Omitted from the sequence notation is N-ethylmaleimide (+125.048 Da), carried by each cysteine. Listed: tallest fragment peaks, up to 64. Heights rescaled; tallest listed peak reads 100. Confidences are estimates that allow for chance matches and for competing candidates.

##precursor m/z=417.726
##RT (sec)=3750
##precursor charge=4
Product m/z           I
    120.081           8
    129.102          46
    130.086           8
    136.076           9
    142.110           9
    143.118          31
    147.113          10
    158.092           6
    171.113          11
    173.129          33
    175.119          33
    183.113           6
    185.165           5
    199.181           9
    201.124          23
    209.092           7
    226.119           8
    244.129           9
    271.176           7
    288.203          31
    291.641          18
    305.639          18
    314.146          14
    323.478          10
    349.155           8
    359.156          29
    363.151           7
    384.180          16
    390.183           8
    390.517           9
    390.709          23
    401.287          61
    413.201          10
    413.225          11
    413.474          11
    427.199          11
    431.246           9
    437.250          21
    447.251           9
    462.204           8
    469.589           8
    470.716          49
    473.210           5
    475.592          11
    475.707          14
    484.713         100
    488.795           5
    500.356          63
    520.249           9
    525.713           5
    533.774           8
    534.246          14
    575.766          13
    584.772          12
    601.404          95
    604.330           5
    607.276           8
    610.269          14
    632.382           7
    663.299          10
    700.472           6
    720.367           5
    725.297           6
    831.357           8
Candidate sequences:
  DKDSRNDHVTVILR | 0.98
Modified residues: none; Cleavages seen: 9 of 13; Neutral mass: 1666.875 Da; Stretches of unproven order: D1-K2, S4-D7
Assigned peaks: y1-NH3+ = 158.092, internal-VT-CO = 173.129, y1+ = 175.119, internal-VT-H2O = 183.113, internal-VT = 201.124, b2-H2O+ = 226.119, b2+ = 244.129, y2-NH3+ = 271.176, y2+ = 288.203, b8+++ = 323.478, b3+ = 359.156, b10+++ = 390.183, b10+++ isotope = 390.517, y3+ = 401.287, parent-H2O++++ = 413.225, parent-NH3++++ = 413.474, y11+++ = 437.250, internal-DSRN = 473.210, y12+++ = 475.592, b8-H2O++ = 475.707, b8++ = 484.713, y4+ = 500.356, b9++ = 534.246, b10-H2O++ = 575.766, b10++ = 584.772, y5+ = 601.404, y6+ = 700.472, b7+ = 831.357

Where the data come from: Sample: Drosophila melanogaster. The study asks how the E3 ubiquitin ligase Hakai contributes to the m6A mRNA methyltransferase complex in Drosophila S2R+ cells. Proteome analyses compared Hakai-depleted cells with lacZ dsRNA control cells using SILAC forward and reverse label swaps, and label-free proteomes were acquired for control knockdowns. Protein cleavage by trypsin. Precursors were fragmented using HCD; instrument: Q Exactive Plus.